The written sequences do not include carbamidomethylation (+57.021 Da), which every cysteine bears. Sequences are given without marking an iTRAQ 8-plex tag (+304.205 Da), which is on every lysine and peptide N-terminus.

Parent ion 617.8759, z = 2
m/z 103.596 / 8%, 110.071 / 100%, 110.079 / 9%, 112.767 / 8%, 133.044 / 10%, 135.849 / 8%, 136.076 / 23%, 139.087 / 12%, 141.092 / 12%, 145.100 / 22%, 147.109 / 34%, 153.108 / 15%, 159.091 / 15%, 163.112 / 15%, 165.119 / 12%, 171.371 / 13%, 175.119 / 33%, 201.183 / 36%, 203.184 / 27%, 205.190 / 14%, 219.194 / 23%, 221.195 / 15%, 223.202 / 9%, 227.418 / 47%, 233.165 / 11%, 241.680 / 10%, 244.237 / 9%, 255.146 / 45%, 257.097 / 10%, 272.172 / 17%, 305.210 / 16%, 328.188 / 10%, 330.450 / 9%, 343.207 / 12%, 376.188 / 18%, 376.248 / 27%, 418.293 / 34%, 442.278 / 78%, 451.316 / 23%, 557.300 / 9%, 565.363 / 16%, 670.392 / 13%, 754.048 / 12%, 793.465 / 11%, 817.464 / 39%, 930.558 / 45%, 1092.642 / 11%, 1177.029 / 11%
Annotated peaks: y1 +R at 175.12, y2 +P at 272.17, y3 +A at 343.21, y4 +V at 442.28, y5 +D at 557.30, y6 +I at 670.39, y7 +F at 817.46, b1 +I at 418.29, b2 +F at 565.36, b4 +ID at 793.47, y2-NH3 at 255.15, IDV internal at 328.19, FID internal at 376.19, whole tag at 305.21
First choice: IFIDVAPR - 99%
Calculated mass: 1233.7388 Da; Precursor mass error: -1.3 ppm; Residues the ladder does not order: none

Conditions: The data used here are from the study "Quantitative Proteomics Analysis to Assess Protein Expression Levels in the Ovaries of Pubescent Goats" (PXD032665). Sample: Capra hircus. The sample: strain: Anhui white goat; material: ovary; itraq mix: prepubertal and pubertal ovaries. Protease for the digest: trypsin. The peptides were measured on Q Exactive HF.